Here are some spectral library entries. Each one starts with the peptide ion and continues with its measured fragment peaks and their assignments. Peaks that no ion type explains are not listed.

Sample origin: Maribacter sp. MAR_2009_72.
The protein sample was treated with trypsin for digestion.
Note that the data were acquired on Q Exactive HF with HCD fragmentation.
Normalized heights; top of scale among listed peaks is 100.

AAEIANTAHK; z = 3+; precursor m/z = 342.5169
74.060 9 y1++
84.045 9 E-H2O immonium
84.081 76 K-NH3 immonium
86.097 100 L/I immonium
87.055 14 N immonium
101.108 6 K immonium
102.055 20 E immonium
110.071 23 H immonium
115.087 97 a2
129.102 60 y1-H2O
130.086 20 y1-NH3
143.081 53 b2
147.112 48 y1
155.081 14 internal-TA-H2O
157.134 9 internal-IA-CO
173.092 29 internal-TA
185.129 10 internal-IA
201.087 29 internal-AE
209.103 10 internal-AH
244.128 5 a3
266.161 17 y2-H2O
272.124 13 b3
284.171 27 y2
314.171 7 internal-AEI
321.171 7 y6++
355.208 12 y3
377.712 7 y7++
433.229 18 y8-H2O++
456.255 19 y4
623.325 8 y6-H2O
624.311 15 y6-NH3
641.336 67 y6
754.416 12 y7
Confidence: 99%

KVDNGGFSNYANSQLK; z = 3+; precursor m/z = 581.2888
120.081 57 F immonium
129.102 28 y1-H2O
130.086 12 y1-NH3
136.076 100 Y immonium
147.112 15 y1
184.071 4 internal-SN-H2O
186.087 5 internal-AN
202.082 13 internal-SN
216.098 7 internal-SQ
260.196 14 y2
330.140 11 internal-NSQ
343.198 6 b3
371.228 7 y3-NH3
412.220 4 y7++
475.287 24 y4
497.240 5 b5-NH3
514.261 5 b5
554.254 10 b6-NH3
571.281 25 b6
572.305 18 y5-NH3
589.329 59 y5
643.340 5 y6-NH3
660.367 74 y6
690.357 5 a7
701.330 7 b7-NH3
718.349 28 b7
787.377 9 b8-H2O
805.390 9 b8
823.429 23 y7
901.413 6 b9-H2O
902.406 10 b9-NH3
919.423 36 b9
937.471 8 y8
1007.477 5 y9-NH3
Confidence: 99%

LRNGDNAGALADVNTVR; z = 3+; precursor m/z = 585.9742
175.119 38 y1
257.160 9 y2-NH3
274.185 12 y2
371.181 7 b7++
375.233 9 y3
391.179 10 b8-NH3++
399.694 8 b8++
426.700 11 b9-NH3++
435.210 13 b9++
489.276 23 y4
556.279 10 b5
588.344 43 y5
670.322 16 b6
703.370 80 y6
774.408 100 y7
798.383 34 b8
841.426 25 a9
852.395 9 b9-NH3
869.419 99 b9
982.499 9 b10
1015.536 12 y10
Confidence: 99%

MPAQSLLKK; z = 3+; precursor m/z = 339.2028
74.060 6 y1++
84.045 9 Q-NH3 immonium
84.081 68 K-NH3 immonium
86.097 100 L/I immonium
101.071 4 Q immonium
104.053 78 M immonium
129.102 69 y1-H2O
130.086 26 y1-NH3
147.112 42 y1
275.208 8 y2
297.156 10 internal-PAQ
350.224 7 y6-NH3++
388.293 8 y3
394.253 5 y7++
442.783 16 y8++
588.403 13 y5
699.442 5 y6-NH3
716.458 7 y6
787.496 12 y7
Confidence: 98%

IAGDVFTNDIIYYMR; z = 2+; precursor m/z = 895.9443
136.076 11 Y immonium
157.134 22 a2
175.119 17 y1
185.129 30 b2
219.150 4 internal-VF-CO
230.077 4 internal-ND
242.151 9 b3
244.093 30 internal-AGD
247.144 7 internal-VF
272.124 14 internal-GDV
306.159 12 y2
343.163 33 internal-NDI
357.177 39 b4
428.252 20 a5
456.243 9 b5
462.234 6 internal-VFTN
469.223 23 y3
478.190 4 internal-FTND
632.286 38 y4
745.370 32 y5
858.455 36 y6
973.481 24 y7
1087.524 42 y8
1171.547 5 y9-NH3
1188.573 80 y9
1317.633 6 y10-H2O
1318.626 9 y10-NH3
1335.643 100 y10
1434.714 19 y11
1606.759 17 y13
1677.792 5 y14
Confidence: 99%